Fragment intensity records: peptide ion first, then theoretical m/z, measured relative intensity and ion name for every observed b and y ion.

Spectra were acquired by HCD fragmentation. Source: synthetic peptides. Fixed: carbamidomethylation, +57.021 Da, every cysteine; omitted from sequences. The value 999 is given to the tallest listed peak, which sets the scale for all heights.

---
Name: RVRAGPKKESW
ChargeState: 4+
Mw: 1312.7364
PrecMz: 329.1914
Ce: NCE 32
moz: [205.097, 206.643, 242.161, 256.177, 270.672, 298.531, 319.198, 341.545, 370.556, 383.246, 447.293, 511.815, 549.267, 637.389]
intensity: [280, 190, 50, 70, 999, 150, 320, 300, 190, 649, 320, 100, 50, 120]
ion: ["y1", "b3(2+)", "b4(2+)", "b2", "b5(2+)", "b8(3+)", "b6(2+)", "b9(3+)", "b10(3+)", "b7(2+)", "b8(2+)", "b9(2+)", "y4", "b6"]

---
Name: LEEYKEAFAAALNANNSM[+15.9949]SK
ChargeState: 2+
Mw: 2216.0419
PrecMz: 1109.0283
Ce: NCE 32
moz: [147.113, 234.145, 243.134, 372.177, 381.180, 468.212, 535.240, 582.255, 663.335, 696.298, 767.335, 792.377, 863.415, 881.378, 994.462, 1010.483, 1065.499, 1136.536, 1207.574, 1223.594, 1354.642, 1425.679, 1554.722]
intensity: [60, 110, 769, 999, 180, 230, 140, 220, 150, 210, 340, 559, 410, 390, 210, 220, 340, 300, 360, 110, 180, 210, 250]
ion: ["y1", "y2", "b2", "b3", "y3", "y4", "b4", "y5", "b5", "y6", "y7", "b6", "b7", "y8", "y9", "b8", "y10", "y11", "y12", "b11", "y13", "y14", "y15"]

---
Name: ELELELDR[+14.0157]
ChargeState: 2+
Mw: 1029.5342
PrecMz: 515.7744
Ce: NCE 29
moz: [189.135, 243.134, 273.648, 304.162, 330.190, 372.177, 417.246, 451.253, 546.288, 659.372, 788.415, 901.499]
intensity: [210, 380, 20, 220, 50, 130, 649, 30, 999, 839, 779, 30]
ion: ["y1", "b2", "y4(2+)", "y2", "y5(2+)", "b3", "y3", "y7(2+)", "y4", "y5", "y6", "y7"]

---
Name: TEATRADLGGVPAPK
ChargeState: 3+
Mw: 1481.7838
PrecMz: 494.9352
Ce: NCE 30
moz: [147.113, 206.631, 231.098, 244.166, 302.135, 315.203, 373.177, 412.255, 486.741, 559.283, 568.345, 591.336, 625.367, 626.854, 691.375, 738.451, 745.348, 858.432, 924.515, 972.474, 1071.543]
intensity: [50, 30, 210, 400, 10, 20, 20, 260, 10, 10, 30, 100, 110, 999, 200, 30, 80, 20, 10, 70, 20]
ion: ["y1", "y4(2+)", "b2", "y2", "b3", "y3", "b7(2+)", "y4", "b10(2+)", "b5", "y6", "y12(2+)", "y7", "y13(2+)", "y14(2+)", "y8", "b7", "b8", "y10", "b10", "b11"]